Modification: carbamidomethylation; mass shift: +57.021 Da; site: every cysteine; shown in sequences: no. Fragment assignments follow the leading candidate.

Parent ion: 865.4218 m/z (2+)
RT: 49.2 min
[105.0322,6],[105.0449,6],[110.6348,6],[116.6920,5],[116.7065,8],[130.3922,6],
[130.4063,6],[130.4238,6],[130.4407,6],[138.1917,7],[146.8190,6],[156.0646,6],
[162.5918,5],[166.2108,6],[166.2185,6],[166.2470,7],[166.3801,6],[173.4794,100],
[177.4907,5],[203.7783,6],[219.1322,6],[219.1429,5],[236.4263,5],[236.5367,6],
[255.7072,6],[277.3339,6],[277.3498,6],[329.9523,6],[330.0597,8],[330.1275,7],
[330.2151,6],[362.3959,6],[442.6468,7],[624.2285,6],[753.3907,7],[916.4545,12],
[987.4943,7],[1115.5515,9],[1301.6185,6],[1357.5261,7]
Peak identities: 753.3907 (y6) | 916.4545 (y7) | 987.4943 (y8) | 1115.5515 (y10) | 1301.6185 (y12)
Call: LTDVGEGAAYYSQTVR, 0.90
PTMs: none | Precursor mass error: -1.6 ppm | Explained intensity: 12% | Bond coverage: 5 of 15 | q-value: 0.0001 | Protein's organism: Nitratidesulfovibrio vulgaris | Stretches of unproven order: L1-V4, G5-E6, G7-A8, Y11-R16

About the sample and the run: Source organism: Nitratidesulfovibrio vulgaris str. Hildenborough. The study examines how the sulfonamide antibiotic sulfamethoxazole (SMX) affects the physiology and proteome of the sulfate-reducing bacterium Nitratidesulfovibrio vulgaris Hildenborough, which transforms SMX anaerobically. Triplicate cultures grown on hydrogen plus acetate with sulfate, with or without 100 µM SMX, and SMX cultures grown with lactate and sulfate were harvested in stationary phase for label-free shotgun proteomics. Sample details: strain: Hildenborough DSM 644; material: whole cell pellet; treatment: no sulfamethoxazole; dose: 0 µM; medium: hydrogen, acetate, sulfate; time: day 31, late stationary phase; extract: tryptic digest of crude extract. Protein digestion was performed with trypsin. The peptide ions were fragmented by HCD; the mass spectrometer was Orbitrap Fusion.